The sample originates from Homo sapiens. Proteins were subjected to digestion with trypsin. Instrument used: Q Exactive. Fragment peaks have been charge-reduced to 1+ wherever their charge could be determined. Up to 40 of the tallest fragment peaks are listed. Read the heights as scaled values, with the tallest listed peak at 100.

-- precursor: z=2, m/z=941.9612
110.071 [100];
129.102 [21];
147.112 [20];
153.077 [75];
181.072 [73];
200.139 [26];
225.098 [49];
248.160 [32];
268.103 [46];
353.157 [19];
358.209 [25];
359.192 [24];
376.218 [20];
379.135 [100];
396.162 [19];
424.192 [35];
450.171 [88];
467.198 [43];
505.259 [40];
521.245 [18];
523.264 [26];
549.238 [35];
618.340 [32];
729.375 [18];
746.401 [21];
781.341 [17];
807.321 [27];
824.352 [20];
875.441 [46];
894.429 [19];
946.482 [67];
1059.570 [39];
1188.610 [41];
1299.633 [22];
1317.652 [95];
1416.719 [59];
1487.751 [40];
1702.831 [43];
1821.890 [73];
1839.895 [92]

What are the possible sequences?
[Carbamyl]-HSQAVEELAEQLEQTK
Posterior probability: 90%

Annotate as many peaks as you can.
110.071 is H immonium, 129.102 is y1-H2O, 147.112 is y1, 153.077 is a1, 181.072 is b1, 248.160 is y2, 268.103 is b2, 358.209 is y3-H2O, 359.192 is y3-NH3, 376.218 is y3, 379.135 is b3-NH3, 396.162 is b3, 450.171 is b4-NH3, 467.198 is b4, 505.259 is y4, 549.238 is b5-NH3, 618.340 is y5, 729.375 is y6-NH3, 746.401 is y6, 807.321 is b7-NH3, 824.352 is b7, 875.441 is y7, 946.482 is y8, 1059.570 is y9, 1188.610 is y10, 1299.633 is y11-H2O, 1317.652 is y11, 1416.719 is y12, 1487.751 is y13, 1702.831 is y15